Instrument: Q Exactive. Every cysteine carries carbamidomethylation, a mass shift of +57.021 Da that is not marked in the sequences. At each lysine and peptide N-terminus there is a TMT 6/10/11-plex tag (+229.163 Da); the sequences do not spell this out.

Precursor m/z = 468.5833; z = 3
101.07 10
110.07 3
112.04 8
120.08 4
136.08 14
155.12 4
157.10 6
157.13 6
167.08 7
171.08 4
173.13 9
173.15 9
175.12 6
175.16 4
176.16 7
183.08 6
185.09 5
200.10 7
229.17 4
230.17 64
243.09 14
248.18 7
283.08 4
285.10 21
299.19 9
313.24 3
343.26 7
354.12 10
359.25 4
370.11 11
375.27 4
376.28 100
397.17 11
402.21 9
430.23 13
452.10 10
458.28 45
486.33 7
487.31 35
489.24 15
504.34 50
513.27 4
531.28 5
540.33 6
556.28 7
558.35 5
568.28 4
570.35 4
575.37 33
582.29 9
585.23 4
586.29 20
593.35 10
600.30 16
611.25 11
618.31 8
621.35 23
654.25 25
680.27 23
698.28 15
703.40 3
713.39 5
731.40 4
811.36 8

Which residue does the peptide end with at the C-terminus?
Lysine, K.

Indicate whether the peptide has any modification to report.
Yes, the peptide is modified: phosphorylation on S1.

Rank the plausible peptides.
S[Phospho]MTSLAQK
Probability correct: 99%
Could also be: none

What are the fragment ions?
101.07 immonium Q, 230.17 whole tag, 359.25 y1-NH3+, 376.28 y1+, 397.17 b1+, 430.23 b2-H3PO4+, 486.33 y2-H2O+, 487.31 y2-NH3+, 504.34 y2+, 531.28 b3-H3PO4+, 558.35 y3-NH3+, 575.37 y3+, 611.25 b3-H2O+, 618.31 b4-H3PO4+, 698.28 b4-H2O+, 731.40 b5-H3PO4+, 811.36 b5-H2O+